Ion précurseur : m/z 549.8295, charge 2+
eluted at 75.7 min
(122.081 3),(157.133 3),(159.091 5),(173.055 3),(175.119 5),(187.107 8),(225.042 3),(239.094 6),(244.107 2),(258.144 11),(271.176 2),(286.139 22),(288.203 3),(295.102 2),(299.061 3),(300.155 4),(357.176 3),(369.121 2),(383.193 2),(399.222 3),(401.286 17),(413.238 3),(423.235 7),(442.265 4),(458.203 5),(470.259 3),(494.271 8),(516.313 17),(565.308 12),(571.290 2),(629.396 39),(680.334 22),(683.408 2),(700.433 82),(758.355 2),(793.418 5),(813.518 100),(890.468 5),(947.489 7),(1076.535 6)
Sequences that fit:
1. DGILAIDLLR 99%
Modified residues: none | Monoisotopic mass: 1097.6445 Da | Precursor error: -0.0 ppm | Matched intensity: 72% | Bond coverage: 8 of 9 | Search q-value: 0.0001 | Precursor neutral mass: 1097.644 Da | Order taken from the database: D1-G2
Identified fragments:
173.055 → b2
175.119 → y1
258.144 → a3
271.176 → y2-NH3
286.139 → b3
288.203 → y2
300.155 → int(AID)
399.222 → b4
401.286 → y3
413.238 → int(LAID)
442.265 → a5
470.259 → b5
516.313 → y4
629.396 → y5
683.408 → y6-NH3
700.433 → y6
813.518 → y7

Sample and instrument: Source species: Staphylococcus aureus. The study asks how host-mediated stress (acidic pH, neutrophils, murine abscesses) and antibiotic treatment promote antibiotic-tolerant persisters in Staphylococcus aureus. Proteomics of insoluble protein fractions was used to link protein aggregation with dormancy and regrowth. Conditions of this sample: extract: insoluble protein fraction, trypsin digest. The proteins underwent trypsin digestion. Spectra were acquired on Q Exactive.